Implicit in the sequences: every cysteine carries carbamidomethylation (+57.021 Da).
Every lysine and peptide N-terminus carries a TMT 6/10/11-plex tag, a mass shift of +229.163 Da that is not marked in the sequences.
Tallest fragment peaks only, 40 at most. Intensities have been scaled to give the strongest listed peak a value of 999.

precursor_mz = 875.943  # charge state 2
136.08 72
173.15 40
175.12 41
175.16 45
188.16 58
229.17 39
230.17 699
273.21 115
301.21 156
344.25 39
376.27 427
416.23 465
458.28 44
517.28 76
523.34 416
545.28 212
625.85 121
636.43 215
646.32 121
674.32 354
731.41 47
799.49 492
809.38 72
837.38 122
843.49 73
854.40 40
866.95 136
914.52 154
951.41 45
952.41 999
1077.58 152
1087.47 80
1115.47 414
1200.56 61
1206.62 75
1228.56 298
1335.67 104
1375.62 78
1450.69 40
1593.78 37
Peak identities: y1 (376.27), y2 (523.34), y3 (636.43), y4 (799.49), y5 (914.52), y6 (1077.58), y7 (1206.62), y8 (1335.67), y9 (1450.69), b1 (301.21), b2 (416.23), b3 (545.28), b4 (674.32), b5 (837.38), b6 (952.41), b7 (1115.47), b8 (1228.56), b9 (1375.62), a1 (273.21), a3 (517.28), a4 (646.32), a5 (809.38), a8 (1200.56), precursor-H2O²⁺ (866.95), immonium Y (136.08), whole tag (230.17)
Proposed sequence: ADEEYDYLFK
Assignment confidence: 90%
Mods: only the fixed ones
Calculated monoisotopic mass: 1749.8867 Da
Neutral mass: 1749.871 Da

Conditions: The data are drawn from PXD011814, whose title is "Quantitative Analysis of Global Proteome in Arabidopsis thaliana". The sample was obtained from Arabidopsis thaliana. The sample: material: seedling. Proteolysis: trypsin. Spectra were acquired by HCD fragmentation; the instrument was Q Exactive.